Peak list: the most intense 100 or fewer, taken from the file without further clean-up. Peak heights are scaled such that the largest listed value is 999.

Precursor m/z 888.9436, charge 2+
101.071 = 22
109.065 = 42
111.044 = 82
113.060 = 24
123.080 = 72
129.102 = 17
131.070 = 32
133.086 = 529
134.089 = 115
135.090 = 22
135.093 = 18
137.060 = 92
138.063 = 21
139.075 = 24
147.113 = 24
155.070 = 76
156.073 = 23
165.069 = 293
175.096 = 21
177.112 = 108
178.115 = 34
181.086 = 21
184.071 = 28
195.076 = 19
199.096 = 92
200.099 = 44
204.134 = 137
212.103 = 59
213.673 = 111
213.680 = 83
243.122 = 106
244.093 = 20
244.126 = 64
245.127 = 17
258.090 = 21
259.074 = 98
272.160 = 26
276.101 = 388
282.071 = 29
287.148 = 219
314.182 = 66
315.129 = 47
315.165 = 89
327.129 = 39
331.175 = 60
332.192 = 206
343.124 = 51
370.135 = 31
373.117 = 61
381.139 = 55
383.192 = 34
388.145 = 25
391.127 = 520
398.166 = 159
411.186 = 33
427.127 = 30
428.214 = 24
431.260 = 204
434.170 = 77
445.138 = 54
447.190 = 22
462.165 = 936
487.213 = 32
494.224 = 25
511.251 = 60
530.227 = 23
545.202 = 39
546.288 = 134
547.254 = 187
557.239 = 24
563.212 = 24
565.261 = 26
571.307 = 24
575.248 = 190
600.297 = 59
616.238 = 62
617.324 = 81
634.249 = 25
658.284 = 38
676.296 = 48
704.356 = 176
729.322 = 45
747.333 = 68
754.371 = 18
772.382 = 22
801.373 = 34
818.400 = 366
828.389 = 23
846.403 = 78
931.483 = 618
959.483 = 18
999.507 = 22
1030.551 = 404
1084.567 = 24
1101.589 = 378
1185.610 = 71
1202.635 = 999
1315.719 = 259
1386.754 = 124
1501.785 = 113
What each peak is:
ion	m/z
imm. Q	101.071
y1-H2O	129.102
y1	147.113
y2	204.134
b2-CH4SO	212.103
int(QD)	244.093
b2-H2O	258.090
b2-NH3	259.074
int(TAV)	272.160
b2	276.101
y3-H2O	314.182
int(QDA)	315.129
y3-NH3	315.165
b3-CH4SO	327.129
y3	332.192
b3-H2O	373.117
int(NSAD)	388.145
b3	391.127
b4-CH4SO	398.166
int(QDAI)	428.214
y4	431.260
a4	434.170
b4-NH3	445.138
b4	462.165
b5-CH4SO	511.251
y5	546.288
a5	547.254
b5-H2O	557.239
b5	575.248
y6-NH3	600.297
y6	617.324
b6-H2O	658.284
b6	676.296
y7	704.356
b7-H2O	729.322
b7	747.333
y8-NH3	801.373
y8	818.400
b8-H2O	828.389
b8	846.403
y9	931.483
b9	959.483
y10	1030.551
y11-NH3	1084.567
y11	1101.589
y12-NH3	1185.610
y12	1202.635
y13	1315.719
y14	1386.754
y15	1501.785
Proposed sequence: M(+15.99)QDAITAVINSADVQGK - confident, 99%
Mods: oxidation on M1
Molecular formula: C73H125N21O28S
Monoisotopic mass: 1775.8724 Da
Error: +0.2 ppm
Cleavages seen: 15 of 16
Precursor neutral mass: 1775.873 Da
Stretches of unproven order: M1-Q2

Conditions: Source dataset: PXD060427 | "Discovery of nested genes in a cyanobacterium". Source organism: Synechocystis sp. PCC 6803. High-density culture, rhamnose induction 24 h, bead lysis, DDM solubilisation, anti-FLAG M2 co-IP, FLAG peptide elution; Lys-C/trypsin digestion, StageTip cleanup; EASY-nLC 1200 C18 36 min gradient, Q Exactive HF DDA top7 HCD. Sample conditions: strain: PCC 6803 wild type; material: cells; genotype: wild type carrying rhamnose-inducible FLAG-tagged protein plasmid; medium: CD medium, high-density cultivation; time: 24 h after rhamnose induction; extract: anti-FLAG co-immunoprecipitation eluate. Digestion enzyme: trypsin. The mass spectrometer used for acquisition was Q Exactive HF. Peaks come from MaxQuant's processed lists, in which most multiply charged fragments are given as 1+.